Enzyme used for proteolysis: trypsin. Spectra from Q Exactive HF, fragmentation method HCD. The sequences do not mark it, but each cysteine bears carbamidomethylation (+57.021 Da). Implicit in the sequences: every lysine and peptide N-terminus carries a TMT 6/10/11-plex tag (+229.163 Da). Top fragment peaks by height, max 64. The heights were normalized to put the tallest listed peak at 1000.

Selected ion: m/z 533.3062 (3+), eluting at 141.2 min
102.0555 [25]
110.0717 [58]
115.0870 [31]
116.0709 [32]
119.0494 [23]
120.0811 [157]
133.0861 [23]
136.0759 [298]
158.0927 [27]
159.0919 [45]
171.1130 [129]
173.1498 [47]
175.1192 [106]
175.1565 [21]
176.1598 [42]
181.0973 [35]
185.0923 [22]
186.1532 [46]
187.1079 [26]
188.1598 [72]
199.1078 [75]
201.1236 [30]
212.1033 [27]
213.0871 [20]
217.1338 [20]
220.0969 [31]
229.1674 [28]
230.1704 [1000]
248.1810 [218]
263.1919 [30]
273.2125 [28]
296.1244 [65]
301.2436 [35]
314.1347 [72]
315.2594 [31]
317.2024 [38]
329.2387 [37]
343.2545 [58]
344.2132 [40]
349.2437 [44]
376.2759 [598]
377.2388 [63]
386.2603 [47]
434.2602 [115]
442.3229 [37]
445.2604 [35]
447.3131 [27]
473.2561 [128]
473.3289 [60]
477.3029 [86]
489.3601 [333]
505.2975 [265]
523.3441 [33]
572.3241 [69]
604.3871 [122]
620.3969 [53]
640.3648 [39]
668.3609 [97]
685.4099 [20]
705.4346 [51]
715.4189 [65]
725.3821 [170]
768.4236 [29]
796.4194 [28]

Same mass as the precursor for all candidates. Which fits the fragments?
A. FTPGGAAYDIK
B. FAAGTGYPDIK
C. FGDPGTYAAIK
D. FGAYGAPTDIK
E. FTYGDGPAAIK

The answer is FGAYGAPTDIK, option D. b and y ions matched: 4 for A, 4 for B, 4 for C, 10 for D and 3 for E.

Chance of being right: 99%
Peak labels: [(376.28, "y1"), (489.36, "y2"), (604.39, "y3"), (705.43, "y4"), (377.24, "b1"), (434.26, "b2"), (505.30, "b3"), (668.36, "b4"), (725.38, "b5"), (796.42, "b6"), (344.21, "y4-18^2+"), (349.24, "a1"), (477.30, "a3"), (640.36, "a4"), (768.42, "a6"), (171.11, "internal-PT-28"), (181.10, "internal-PT-18"), (199.11, "internal-PT"), (296.12, "internal-PTD-18"), (314.13, "internal-PTD"), (120.08, "imm. F"), (136.08, "imm. Y"), (230.17, "tag ion")]